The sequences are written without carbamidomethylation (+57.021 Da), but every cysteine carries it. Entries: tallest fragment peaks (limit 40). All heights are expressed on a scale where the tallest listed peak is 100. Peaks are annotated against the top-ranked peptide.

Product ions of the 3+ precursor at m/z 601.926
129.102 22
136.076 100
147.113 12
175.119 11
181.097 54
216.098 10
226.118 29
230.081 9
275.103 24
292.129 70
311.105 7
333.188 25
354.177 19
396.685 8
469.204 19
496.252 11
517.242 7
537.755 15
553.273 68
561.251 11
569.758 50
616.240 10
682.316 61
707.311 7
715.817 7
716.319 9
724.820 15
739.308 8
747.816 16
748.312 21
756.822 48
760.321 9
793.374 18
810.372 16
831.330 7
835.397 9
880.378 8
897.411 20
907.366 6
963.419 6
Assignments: y1 (175.119), y3 (333.188), y4 (496.252), y5 (553.273), y6 (682.316), y7 (810.372), y8 (897.411), y13 2+ (756.822), b2 (292.129), b4 (517.242), b6 (760.321), b7 (907.366), y7-H2O 2+ (396.685), y8-NH3 (880.378), y13-CH4SO 2+ (724.820), y13-H2O 2+ (747.816), y13-NH3 2+ (748.312), b2-NH3 (275.103), internal SQ (216.098), internal QP (226.118), internal QPQ (354.177), internal PQQD (469.204), internal PQQDM[Oxidation] (616.240), Y immonium (136.076)
Leading candidate: YQPQQDM[Oxidation]SQEGYGTR
Estimated confidence: near certain, 99%
Close rivals: n/a
Modified residues: oxidation on M7
Calculated monoisotopic mass: 1802.7530 Da
Cleavages seen: 10 of 14
From protein: AT-rich interactive domain-containing protein 1B (ARID1B, Q8NFD5)
Residues: 708-722
Neutral mass: 1802.756 Da
Stretches of unproven order: Y1-Q2, P3-Q4, Q5-D6, G13-T14

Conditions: This sample is of Homo sapiens origin. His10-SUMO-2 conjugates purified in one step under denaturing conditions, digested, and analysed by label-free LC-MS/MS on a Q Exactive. Sample details: strain: U2OS; treatment: untreated; time: 0 h; extract: His10-SUMO-2 conjugate purification (denaturing). The digestion used trypsin. These are HCD spectra.